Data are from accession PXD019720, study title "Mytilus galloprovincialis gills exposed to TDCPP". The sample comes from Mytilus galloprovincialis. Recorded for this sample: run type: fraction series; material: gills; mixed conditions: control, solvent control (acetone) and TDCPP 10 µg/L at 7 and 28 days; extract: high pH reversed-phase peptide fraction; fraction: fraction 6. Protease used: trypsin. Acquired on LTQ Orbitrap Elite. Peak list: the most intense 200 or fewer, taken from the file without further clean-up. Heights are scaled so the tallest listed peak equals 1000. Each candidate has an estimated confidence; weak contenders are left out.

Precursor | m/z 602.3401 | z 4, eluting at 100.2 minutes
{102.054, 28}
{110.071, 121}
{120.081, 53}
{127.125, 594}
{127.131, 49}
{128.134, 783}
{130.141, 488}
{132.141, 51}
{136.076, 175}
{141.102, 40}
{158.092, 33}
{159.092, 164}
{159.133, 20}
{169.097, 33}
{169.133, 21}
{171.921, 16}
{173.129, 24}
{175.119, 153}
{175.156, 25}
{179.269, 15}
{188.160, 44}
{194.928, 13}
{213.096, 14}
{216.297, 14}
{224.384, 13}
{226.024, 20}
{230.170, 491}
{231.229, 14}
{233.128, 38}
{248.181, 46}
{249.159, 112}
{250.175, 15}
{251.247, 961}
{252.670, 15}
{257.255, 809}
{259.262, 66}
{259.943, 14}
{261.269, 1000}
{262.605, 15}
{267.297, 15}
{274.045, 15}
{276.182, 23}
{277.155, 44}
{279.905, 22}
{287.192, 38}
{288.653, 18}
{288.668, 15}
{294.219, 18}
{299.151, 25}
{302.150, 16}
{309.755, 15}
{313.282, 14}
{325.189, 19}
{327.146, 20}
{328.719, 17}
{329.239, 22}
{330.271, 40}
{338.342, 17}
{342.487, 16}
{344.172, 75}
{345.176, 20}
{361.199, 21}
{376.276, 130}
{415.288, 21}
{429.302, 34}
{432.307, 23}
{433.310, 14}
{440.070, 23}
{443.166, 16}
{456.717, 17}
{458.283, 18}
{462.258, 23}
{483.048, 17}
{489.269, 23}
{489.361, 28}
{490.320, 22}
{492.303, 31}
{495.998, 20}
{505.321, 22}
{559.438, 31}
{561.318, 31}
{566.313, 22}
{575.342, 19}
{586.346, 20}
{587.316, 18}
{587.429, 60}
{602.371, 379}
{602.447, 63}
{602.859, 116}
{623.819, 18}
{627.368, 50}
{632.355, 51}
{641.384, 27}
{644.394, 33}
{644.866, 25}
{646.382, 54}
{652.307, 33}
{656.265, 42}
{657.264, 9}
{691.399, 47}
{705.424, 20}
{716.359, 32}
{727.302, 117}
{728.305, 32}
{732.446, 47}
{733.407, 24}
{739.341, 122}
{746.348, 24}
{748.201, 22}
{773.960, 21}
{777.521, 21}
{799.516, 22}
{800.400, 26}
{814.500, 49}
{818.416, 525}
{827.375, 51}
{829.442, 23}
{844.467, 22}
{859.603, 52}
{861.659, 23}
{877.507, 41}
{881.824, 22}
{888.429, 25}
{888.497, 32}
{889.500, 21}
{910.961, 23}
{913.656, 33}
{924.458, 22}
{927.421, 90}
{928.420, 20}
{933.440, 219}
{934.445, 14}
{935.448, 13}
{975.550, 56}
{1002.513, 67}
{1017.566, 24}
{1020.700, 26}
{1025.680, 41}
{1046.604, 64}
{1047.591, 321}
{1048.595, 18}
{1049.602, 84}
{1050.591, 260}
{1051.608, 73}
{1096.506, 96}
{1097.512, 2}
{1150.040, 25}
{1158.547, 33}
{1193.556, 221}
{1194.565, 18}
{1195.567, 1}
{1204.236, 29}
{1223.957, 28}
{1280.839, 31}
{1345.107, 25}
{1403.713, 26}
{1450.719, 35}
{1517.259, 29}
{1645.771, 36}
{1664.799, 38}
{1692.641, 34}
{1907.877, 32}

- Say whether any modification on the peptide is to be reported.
  Yes, the peptide is modified: a TMT 6/10/11-plex tag on the N-terminus, a TMT 6/10/11-plex tag on K1, a TMT 6/10/11-plex tag on K5 and deamidation on N8.

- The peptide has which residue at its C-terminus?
  R (arginine).

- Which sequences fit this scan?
  [TMT6plex]-K[TMT6plex]PDGK[TMT6plex]PYN[Deamidated]GEASIWR
Confidence: 0.99
Lower-ranked matches: none close

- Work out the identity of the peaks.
  102.054 immonium E, 127.125 tag reporter, 127.131 tag reporter, 128.134 tag reporter, 130.141 tag reporter, 136.076 immonium Y, 158.092 y1-NH3, 159.092 immonium W, 175.119 y1, 230.170 whole tag, 294.219 b1 2+, 344.172 y2-NH3, 345.176 y2-NH3 iso1, 361.199 y2, 559.438 a1, 561.318 y4, 587.429 b1, 627.368 internal PDGK[TMT6plex], 632.355 y5, 733.407 internal K[TMT6plex]PYN[Deamidated], 799.516 b3, 800.400 y7-H2O, 818.416 y7, 933.440 y8, 934.445 y8 iso1, 935.448 y8 iso2, 1096.506 y9, 1097.512 y9 iso1, 1193.556 y10, 1194.565 y10 iso1, 1195.567 y10 iso2

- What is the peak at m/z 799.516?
  Peak at m/z 799.516, assigned b3: the first 3 residues (KPD), charge 1+.